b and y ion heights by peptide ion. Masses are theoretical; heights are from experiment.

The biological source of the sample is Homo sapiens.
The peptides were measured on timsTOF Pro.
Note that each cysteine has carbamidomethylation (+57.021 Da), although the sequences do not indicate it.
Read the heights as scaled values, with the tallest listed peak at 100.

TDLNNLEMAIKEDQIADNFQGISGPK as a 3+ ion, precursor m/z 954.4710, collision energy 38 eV
388.219 : 56 y4
444.209 : 47 b4
558.252 : 51 b5
558.325 : 86 y6
567.283 : 55 y11²⁺
671.336 : 93 b6
686.383 : 43 y7
744.356 : 58 b13²⁺
800.378 : 39 b7
808.385 : 51 b14²⁺
809.889 : 67 y15²⁺
833.452 : 47 y8
873.936 : 82 y16²⁺
947.495 : 49 y9
1062.521 : 21 y10
1088.515 : 100 b19²⁺
1096.039 : 74 y20²⁺
1115.540 : 38 b10
1133.559 : 44 y11
1152.581 : 41 y21²⁺
1209.602 : 59 y22²⁺
1309.624 : 36 b24²⁺

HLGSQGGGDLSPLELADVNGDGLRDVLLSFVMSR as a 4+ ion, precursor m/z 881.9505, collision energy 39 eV
505.239 : 55 b11²⁺
553.765 : 67 b12²⁺
726.360 : 57 y6
731.370 : 65 b15²⁺
766.889 : 46 b16²⁺
809.354 : 39 b9
832.943 : 100 y15²⁺
839.444 : 62 y7
889.965 : 62 y16²⁺
922.438 : 42 b10
939.499 : 62 y17²⁺
1009.470 : 65 b11
1032.531 : 76 y19²⁺
1348.649 : 38 b14

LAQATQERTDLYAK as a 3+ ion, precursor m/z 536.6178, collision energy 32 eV
313.187 : 78 b3
381.213 : 54 y3
494.297 : 68 y4
612.815 : 70 y10²⁺
613.330 : 72 b6
648.333 : 100 y11²⁺
712.362 : 67 y12²⁺
731.370 : 42 b13²⁺
747.881 : 63 y13²⁺
995.516 : 42 y8
1114.549 : 54 b10
1224.622 : 54 y10

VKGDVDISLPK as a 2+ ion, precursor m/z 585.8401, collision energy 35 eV
244.166 : 10 y2
444.282 : 65 y4
499.287 : 100 b5
614.314 : 78 b6
771.461 : 35 y7
814.430 : 80 b8
927.515 : 45 b9
943.509 : 58 y9

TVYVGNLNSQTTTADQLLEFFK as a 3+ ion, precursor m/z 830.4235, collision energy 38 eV
294.181 : 87 y2
364.187 : 100 b3
441.250 : 88 y3
463.255 : 72 b4
520.277 : 91 b5
555.795 : 78 y9²⁺
570.292 : 81 y4
634.320 : 52 b6
683.376 : 90 y5
747.404 : 60 b7
796.460 : 77 y6
861.446 : 45 b8
924.519 : 70 y7
948.479 : 41 b9
1039.546 : 74 y8
1110.583 : 27 y9
1145.073 : 57 y20²⁺
1211.631 : 88 y10

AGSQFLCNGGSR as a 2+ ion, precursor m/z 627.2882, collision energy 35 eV
344.156 : 41 b4
376.194 : 52 y4
491.225 : 100 b5
878.383 : 82 b8
1125.511 : 19 y10
1182.532 : 64 y11

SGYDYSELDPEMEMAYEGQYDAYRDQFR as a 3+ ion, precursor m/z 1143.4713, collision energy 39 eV
423.151 : 35 b4
565.273 : 44 y4
586.214 : 71 b5
673.246 : 48 b6
774.347 : 84 y12²⁺
802.289 : 49 b7
891.398 : 98 y14²⁺
915.373 : 50 b8
955.474 : 100 y7
1030.400 : 28 b9
1200.007 : 61 y19²⁺
1257.521 : 69 y20²⁺
1378.584 : 59 y22²⁺
1422.100 : 75 y23²⁺

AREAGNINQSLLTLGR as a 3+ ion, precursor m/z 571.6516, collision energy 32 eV
413.712 : 97 b8²⁺
446.272 : 72 y4
477.741 : 82 b9²⁺
485.247 : 45 b5
521.257 : 59 b10²⁺
559.356 : 68 y5
599.290 : 81 b6
672.440 : 100 y6
712.374 : 56 b7
759.472 : 53 y7
826.417 : 53 b8
887.531 : 29 y8
1001.574 : 46 y9

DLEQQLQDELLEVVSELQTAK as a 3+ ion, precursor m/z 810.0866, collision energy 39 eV
319.198 : 100 y3
486.219 : 66 b4
560.340 : 59 y5
614.278 : 49 b5
689.383 : 42 y6
727.362 : 58 b6
776.415 : 11 y7
855.421 : 36 b7
875.483 : 77 y8
907.991 : 82 y16²⁺
974.552 : 48 y9
1099.490 : 100 b9
1103.594 : 25 y10
1212.574 : 41 b10
1216.678 : 37 y11

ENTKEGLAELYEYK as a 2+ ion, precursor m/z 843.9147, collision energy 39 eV
439.219 : 38 y3
473.235 : 34 b4
602.282 : 26 y4
715.366 : 15 y5
772.384 : 30 b7
843.421 : 64 b8
844.409 : 100 y6
915.446 : 32 y7
1085.547 : 29 b10
1085.551 : 33 y9

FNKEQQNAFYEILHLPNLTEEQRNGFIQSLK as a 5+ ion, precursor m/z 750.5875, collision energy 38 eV
260.197 : 64 y2
347.229 : 77 y3
475.287 : 80 y4
519.256 : 92 b4
647.315 : 82 b5
792.461 : 42 y7
960.453 : 28 b8
1151.087 : 100 b19²⁺